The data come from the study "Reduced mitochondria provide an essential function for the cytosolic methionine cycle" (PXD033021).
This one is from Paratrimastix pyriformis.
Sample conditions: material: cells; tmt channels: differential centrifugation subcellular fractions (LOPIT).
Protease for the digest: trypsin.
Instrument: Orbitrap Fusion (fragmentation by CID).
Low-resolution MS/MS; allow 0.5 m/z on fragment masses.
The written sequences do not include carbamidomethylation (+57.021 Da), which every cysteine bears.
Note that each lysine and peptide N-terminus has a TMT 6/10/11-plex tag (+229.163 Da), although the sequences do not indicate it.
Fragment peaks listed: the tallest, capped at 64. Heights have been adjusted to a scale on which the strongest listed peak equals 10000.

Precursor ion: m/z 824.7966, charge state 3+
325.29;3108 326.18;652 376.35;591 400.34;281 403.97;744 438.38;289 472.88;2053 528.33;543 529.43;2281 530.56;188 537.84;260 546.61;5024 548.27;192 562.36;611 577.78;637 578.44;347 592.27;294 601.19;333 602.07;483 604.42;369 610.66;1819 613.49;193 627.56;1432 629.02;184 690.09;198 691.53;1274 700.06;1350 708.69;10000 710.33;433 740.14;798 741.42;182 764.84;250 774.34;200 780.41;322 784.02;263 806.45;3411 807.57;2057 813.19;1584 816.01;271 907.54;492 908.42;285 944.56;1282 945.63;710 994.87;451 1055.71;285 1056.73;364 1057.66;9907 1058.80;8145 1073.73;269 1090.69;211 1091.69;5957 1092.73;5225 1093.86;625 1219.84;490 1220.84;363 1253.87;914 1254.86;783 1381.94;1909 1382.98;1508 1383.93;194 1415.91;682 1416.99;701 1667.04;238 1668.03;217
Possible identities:
- GIFGPNELPVQPSTPFWK (very strong, 99%)
Chemical formula: C113[13C]8H180N24[15N]2O29; Matched intensity: 83%; Protein: Ion-transporting P-type ATPase (PAPYR_1106, A0ABQ8UTK7); Protein positions: 21-38; Species: Paratrimastix pyriformis
Peak assignments:
325.29;3108[unassigned] 326.18;652[unassigned] 376.35;591[y1] 400.34;281[b2] 403.97;744[y4++] 438.38;289[unassigned] 472.88;2053[b7++] 528.33;543[unassigned] 529.43;2281[b3-H2O or b8++] 530.56;188[unassigned] 537.84;260[unassigned] 546.61;5024[y7++] 548.27;192[unassigned] 562.36;611[y2] 577.78;637[unassigned] 578.44;347[unassigned] 592.27;294[unassigned] 601.19;333[unassigned] 602.07;483[unassigned] 604.42;369[b4] 610.66;1819[y8++] 613.49;193[unassigned] 627.56;1432[b10++] 629.02;184[unassigned] 690.09;198[unassigned] 691.53;1274[b11++ or y3-H2O] 700.06;1350[unassigned] 708.69;10000[y10++] 710.33;433[unassigned] 740.14;798[b12++] 741.42;182[unassigned] 764.84;250[unassigned] 774.34;200[unassigned] 780.41;322[unassigned] 784.02;263[unassigned] 806.45;3411[y4] 807.57;2057[y4 isotope] 813.19;1584[unassigned] 816.01;271[unassigned] 907.54;492[y5] 908.42;285[y5 isotope] 944.56;1282[b7] 945.63;710[b7 isotope] 994.87;451[unassigned] 1055.71;285[unassigned] 1056.73;364[unassigned] 1057.66;9907[b8] 1058.80;8145[b8 isotope] 1073.73;269[y7-H2O] 1090.69;211[unassigned] 1091.69;5957[y7] 1092.73;5225[y7 isotope] 1093.86;625[unassigned] 1219.84;490[y8] 1220.84;363[y8 isotope] 1253.87;914[b10] 1254.86;783[b10 isotope] 1381.94;1909[b11] 1382.98;1508[b11 isotope] 1383.93;194[unassigned] 1415.91;682[y10] 1416.99;701[y10 isotope] 1667.04;238[b14] 1668.03;217[b14 isotope]